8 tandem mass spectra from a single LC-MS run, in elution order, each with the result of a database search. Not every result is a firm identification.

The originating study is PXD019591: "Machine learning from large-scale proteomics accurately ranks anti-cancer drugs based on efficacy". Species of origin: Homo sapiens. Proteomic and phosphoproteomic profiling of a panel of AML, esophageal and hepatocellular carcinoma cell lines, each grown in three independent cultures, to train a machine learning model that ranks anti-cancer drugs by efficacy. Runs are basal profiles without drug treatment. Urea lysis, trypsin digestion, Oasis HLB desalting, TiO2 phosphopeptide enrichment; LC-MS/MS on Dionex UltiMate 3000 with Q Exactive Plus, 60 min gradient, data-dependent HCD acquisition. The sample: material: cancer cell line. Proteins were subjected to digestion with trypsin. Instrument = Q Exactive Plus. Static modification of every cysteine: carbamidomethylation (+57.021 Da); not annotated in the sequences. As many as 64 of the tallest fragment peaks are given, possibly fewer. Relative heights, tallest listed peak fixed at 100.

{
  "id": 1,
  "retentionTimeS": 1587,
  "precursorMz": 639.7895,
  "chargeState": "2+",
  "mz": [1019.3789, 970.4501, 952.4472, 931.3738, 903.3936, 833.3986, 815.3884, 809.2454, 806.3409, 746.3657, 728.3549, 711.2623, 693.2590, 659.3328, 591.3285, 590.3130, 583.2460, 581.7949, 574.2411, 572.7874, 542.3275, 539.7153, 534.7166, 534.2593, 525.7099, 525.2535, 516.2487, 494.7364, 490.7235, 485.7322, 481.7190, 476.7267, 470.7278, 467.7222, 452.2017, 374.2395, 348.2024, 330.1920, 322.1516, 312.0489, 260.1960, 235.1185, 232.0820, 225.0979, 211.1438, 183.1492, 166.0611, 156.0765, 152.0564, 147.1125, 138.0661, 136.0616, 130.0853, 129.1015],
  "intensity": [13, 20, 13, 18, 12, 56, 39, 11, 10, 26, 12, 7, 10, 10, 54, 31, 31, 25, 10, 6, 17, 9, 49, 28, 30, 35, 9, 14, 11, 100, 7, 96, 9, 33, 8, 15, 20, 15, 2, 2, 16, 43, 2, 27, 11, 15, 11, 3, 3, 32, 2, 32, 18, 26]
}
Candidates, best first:
#1 LPHSSS[Phospho]SENIK - favoured
#2 LPHSS[Phospho]SSENIK - outside chance
The site of the modification is ambiguous.
Peak labels under the best match: 129.1015 -> y1-H2O, 130.0853 -> y1-NH3, 147.1125 -> y1, 183.1492 -> a2, 211.1438 -> b2, 225.0979 -> internal HS, 235.1185 -> internal PH, 260.1960 -> y2, 322.1516 -> internal PHS, 330.1920 -> b3-H2O, 348.2024 -> b3, 374.2395 -> y3, 485.7322 -> y9-H3PO4^2, 525.7099 -> y9-H2O^2, 534.2593 -> y10-H3PO4^2, 534.7166 -> y9^2, 574.2411 -> y10-H2O^2, 583.2460 -> y10^2, 590.3130 -> y5, 659.3328 -> y6-H3PO4, 746.3657 -> y7-H3PO4, 833.3986 -> y8-H3PO4, 931.3738 -> y8, 970.4501 -> y9-H3PO4, 1019.3789 -> b9

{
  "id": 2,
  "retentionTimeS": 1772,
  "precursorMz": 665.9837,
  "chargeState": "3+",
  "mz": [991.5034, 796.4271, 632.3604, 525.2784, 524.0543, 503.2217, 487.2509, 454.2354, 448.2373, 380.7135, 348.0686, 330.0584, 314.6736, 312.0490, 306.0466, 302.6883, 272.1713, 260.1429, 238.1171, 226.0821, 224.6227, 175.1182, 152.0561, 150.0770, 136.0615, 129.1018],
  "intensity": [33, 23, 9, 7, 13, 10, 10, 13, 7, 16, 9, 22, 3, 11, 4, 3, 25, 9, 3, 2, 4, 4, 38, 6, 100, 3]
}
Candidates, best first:
#1 RGPHALQSSGPPSTPSS[Phospho]PR - favoured
#2 RGPHALQSSGPPSTPS[Phospho]SPR - outside chance
#3 RGPHALQSSGPPST[Phospho]PSSPR - outside chance
The site of the modification is ambiguous.
Peak labels under the best match: 175.1182 -> y1, 224.6227 -> b4^2, 260.1429 -> b5^2, 272.1713 -> y2, 380.7135 -> b7^2, 448.2373 -> b4, 454.2354 -> y9-H3PO4^2, 487.2509 -> b10-H2O^2, 503.2217 -> y9^2, 525.2784 -> y5-H3PO4, 632.3604 -> b6, 991.5034 -> b10

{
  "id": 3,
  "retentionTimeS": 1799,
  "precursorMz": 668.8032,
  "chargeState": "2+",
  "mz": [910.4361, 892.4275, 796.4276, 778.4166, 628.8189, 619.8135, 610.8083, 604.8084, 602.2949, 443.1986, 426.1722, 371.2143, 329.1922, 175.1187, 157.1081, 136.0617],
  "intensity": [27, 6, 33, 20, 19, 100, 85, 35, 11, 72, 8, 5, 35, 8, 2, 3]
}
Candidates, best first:
#1 RGNDPLTSS[Phospho]PGR - favoured
#2 RGNDPLTS[Phospho]SPGR - outside chance
The site of the modification is ambiguous.
Peak labels under the best match: 157.1081 -> y1-H2O, 175.1187 -> y1, 329.1922 -> y3, 426.1722 -> b4-NH3, 443.1986 -> b4, 619.8135 -> p-H3PO4^2, 796.4276 -> y8-H3PO4, 910.4361 -> b9-H3PO4

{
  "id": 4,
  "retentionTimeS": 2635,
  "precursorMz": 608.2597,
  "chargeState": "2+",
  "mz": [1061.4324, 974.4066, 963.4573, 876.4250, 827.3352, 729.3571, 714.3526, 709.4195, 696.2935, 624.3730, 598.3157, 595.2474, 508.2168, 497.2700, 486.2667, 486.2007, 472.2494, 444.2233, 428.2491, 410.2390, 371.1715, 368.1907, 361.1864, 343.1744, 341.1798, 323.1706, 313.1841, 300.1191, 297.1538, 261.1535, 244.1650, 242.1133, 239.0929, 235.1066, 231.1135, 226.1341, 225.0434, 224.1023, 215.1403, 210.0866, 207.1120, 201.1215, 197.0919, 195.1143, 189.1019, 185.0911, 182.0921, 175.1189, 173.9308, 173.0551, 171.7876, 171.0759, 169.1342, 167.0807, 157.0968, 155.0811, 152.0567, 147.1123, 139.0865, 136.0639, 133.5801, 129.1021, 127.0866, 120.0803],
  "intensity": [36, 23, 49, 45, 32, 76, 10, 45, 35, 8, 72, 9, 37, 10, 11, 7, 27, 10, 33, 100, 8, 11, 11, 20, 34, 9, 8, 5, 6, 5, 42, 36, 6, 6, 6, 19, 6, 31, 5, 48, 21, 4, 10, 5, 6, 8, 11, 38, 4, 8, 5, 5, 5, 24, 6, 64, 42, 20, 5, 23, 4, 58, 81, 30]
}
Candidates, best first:
#1 GPSFMTSPS[Phospho]PK - probable
#2 GPSFMTS[Phospho]PSPK - outside chance
The site of the modification is ambiguous.
Intensity explained: 65%
Peak labels under the best match: 120.0803 -> immonium F, 127.0866 -> a2, 129.1021 -> y1-H2O, 147.1123 -> y1, 155.0811 -> b2, 157.0968 -> internal PS-CO, 167.0807 -> internal PS-H2O, 185.0911 -> internal PS, 207.1120 -> internal SF-CO, 224.1023 -> b3-H2O, 235.1066 -> internal SF, 242.1133 -> b3, 244.1650 -> y2, 313.1841 -> y3-H3PO4, 371.1715 -> b4-H2O, 410.2390 -> y4-H3PO4, 497.2700 -> y5-H3PO4, 508.2168 -> y4, 595.2474 -> y5, 598.3157 -> y6-H3PO4, 696.2935 -> y6, 729.3571 -> y7-H3PO4, 827.3352 -> y7, 876.4250 -> y8-H3PO4, 963.4573 -> y9-H3PO4, 974.4066 -> y8, 1061.4324 -> y9

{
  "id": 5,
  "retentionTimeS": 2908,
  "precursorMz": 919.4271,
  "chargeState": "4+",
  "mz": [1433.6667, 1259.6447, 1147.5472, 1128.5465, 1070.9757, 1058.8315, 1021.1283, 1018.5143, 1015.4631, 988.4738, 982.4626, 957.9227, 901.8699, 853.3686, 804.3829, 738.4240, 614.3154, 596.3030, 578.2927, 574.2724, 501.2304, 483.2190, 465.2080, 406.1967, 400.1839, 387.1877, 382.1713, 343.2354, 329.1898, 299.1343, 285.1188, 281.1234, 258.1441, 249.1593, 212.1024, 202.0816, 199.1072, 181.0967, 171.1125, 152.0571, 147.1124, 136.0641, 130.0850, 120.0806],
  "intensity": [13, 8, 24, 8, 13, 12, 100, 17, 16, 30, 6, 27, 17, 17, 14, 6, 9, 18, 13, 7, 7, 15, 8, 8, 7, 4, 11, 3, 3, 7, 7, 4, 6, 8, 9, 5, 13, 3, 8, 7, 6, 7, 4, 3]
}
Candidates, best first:
#1 TPNSTLPPAGRPSEEPEPDY[Phospho]EAIQTLNREEEK - favoured
#2 TPNSTLPPAGRPS[Phospho]EEPEPDYEAIQTLNREEEK - outside chance
The site of the modification is ambiguous.
Peak labels under the best match: 130.0850 -> y1-NH3, 147.1124 -> y1, 171.1125 -> a2, 181.0967 -> b2-H2O, 199.1072 -> b2, 202.0816 -> internal NS, 212.1024 -> internal PN, 258.1441 -> y2-H2O, 281.1234 -> internal PNS-H2O, 299.1343 -> internal PNS, 382.1713 -> b4-H2O, 387.1877 -> y3-H2O, 400.1839 -> b4, 483.2190 -> b5-H2O, 501.2304 -> b5, 596.3030 -> b6-H2O, 614.3154 -> b6, 804.3829 -> y6, 957.9227 -> y15^2, 1018.5143 -> y8, 1021.1283 -> y26^3, 1058.8315 -> y27^3, 1070.9757 -> y17^2, 1128.5465 -> y9-H2O, 1259.6447 -> y10

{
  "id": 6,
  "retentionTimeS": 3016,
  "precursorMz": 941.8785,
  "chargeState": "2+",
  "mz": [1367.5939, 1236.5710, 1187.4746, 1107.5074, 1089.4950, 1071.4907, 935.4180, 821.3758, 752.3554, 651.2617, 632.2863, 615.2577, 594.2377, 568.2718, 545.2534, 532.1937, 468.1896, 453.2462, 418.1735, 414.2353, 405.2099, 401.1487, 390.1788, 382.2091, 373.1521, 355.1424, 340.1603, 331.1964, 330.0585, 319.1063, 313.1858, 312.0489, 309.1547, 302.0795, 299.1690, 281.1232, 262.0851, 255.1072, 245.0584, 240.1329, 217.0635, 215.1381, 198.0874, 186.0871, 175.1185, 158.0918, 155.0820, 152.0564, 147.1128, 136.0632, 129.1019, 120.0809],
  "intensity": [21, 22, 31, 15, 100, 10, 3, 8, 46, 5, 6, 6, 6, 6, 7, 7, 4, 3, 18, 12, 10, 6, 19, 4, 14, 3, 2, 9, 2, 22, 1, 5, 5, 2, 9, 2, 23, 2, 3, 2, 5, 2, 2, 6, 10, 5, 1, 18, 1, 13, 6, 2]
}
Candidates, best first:
#1 M[Oxidation]NGVMFPGNS[Phospho]PSYTER - secure
Intensity explained: 71%
Peak labels: 120.0809 -> immonium F, 155.0820 -> internal PG, 158.0918 -> y1-NH3, 175.1185 -> y1, 198.0874 -> b2-CH4SO, 245.0584 -> b2-NH3, 255.1072 -> b3-CH4SO, 262.0851 -> b2, 302.0795 -> b3-NH3, 319.1063 -> b3, 390.1788 -> a4, 401.1487 -> b4-NH3, 405.2099 -> y3, 418.1735 -> b4, 532.1937 -> b5-NH3, 545.2534 -> y10-H3PO4^2, 568.2718 -> y4, 594.2377 -> y10^2, 632.2863 -> b6-CH4SO, 752.3554 -> y6, 821.3758 -> y7-H3PO4, 935.4180 -> y8-H3PO4, 1089.4950 -> y10-H3PO4, 1187.4746 -> y10, 1236.5710 -> y11-H3PO4, 1367.5939 -> y12-H3PO4

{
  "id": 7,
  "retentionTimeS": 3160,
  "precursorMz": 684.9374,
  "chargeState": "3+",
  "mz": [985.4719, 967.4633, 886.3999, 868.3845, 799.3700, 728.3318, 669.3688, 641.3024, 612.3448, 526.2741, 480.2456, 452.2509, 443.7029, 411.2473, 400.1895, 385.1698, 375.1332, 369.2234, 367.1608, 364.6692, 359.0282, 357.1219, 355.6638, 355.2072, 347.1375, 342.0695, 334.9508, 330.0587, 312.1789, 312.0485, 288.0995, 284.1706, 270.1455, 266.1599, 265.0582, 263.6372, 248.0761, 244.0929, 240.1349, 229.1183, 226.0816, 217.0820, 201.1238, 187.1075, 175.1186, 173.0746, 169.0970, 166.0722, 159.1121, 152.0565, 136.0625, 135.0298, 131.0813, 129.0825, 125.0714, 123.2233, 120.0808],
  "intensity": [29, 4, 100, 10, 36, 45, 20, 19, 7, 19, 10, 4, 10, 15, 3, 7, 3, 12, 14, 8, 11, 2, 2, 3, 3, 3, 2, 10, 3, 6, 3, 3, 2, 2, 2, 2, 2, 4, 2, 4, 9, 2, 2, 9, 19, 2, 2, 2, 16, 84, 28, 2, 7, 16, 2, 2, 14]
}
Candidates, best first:
#1 SS[Phospho]SMS[Phospho]SIDLVSASDDVHR - outside chance
#2 SS[Phospho]SMSS[Phospho]IDLVSASDDVHR - outside chance
#3 SSS[Phospho]MS[Phospho]SIDLVSASDDVHR - outside chance
#4 SSS[Phospho]MSS[Phospho]IDLVSASDDVHR - outside chance
The site of the modification is ambiguous.
Peak labels under the best match: 159.1121 -> internal VS-CO, 169.0970 -> internal VS-H2O, 175.1186 -> y1, 187.1075 -> internal VS, 201.1238 -> internal SI, 229.1183 -> internal ID, 244.0929 -> b3-H3PO4, 263.6372 -> y4^2, 312.1789 -> y2, 342.0695 -> b3, 355.6638 -> y6-H2O^2, 364.6692 -> y6^2, 375.1332 -> b4-H3PO4, 400.1895 -> y7^2, 411.2473 -> y3, 443.7029 -> y8^2, 526.2741 -> y4, 641.3024 -> y5, 728.3318 -> y6, 799.3700 -> y7, 868.3845 -> y8-H2O, 886.3999 -> y8, 967.4633 -> y9-H2O, 985.4719 -> y9

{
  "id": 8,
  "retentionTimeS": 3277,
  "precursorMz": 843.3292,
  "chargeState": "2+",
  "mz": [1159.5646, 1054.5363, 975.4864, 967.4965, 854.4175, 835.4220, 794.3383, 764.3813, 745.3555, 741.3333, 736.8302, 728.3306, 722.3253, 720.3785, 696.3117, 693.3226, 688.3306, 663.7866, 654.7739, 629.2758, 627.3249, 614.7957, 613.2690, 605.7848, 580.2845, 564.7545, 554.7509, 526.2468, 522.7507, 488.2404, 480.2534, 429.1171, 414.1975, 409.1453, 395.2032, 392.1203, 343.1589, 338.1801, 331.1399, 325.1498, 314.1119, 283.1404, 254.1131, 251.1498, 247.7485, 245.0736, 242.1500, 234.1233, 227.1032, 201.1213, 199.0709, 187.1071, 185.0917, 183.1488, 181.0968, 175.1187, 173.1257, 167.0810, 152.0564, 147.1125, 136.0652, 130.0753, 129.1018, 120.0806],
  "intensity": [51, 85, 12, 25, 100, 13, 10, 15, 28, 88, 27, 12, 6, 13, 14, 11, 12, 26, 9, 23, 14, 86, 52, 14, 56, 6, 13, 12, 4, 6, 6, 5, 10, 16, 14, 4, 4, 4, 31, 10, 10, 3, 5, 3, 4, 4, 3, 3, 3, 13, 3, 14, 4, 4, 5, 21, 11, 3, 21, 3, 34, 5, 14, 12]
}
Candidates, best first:
#1 NFS[Phospho]PSAS[Phospho]AHFSFAR - probable
Intensity explained: 26%
Peak labels: 120.0806 -> immonium F, 175.1187 -> y1, 234.1233 -> a2, 331.1399 -> b3-H3PO4, 429.1171 -> b3, 480.2534 -> y4, 488.2404 -> y9-H3PO4^2, 580.2845 -> y11-H3PO4^2, 627.3249 -> y5, 629.2758 -> y11^2, 663.7866 -> y12-H3PO4^2, 764.3813 -> y6, 794.3383 -> p-H3PO4^2, 835.4220 -> y7, 975.4864 -> y9-H3PO4, 1159.5646 -> y11-H3PO4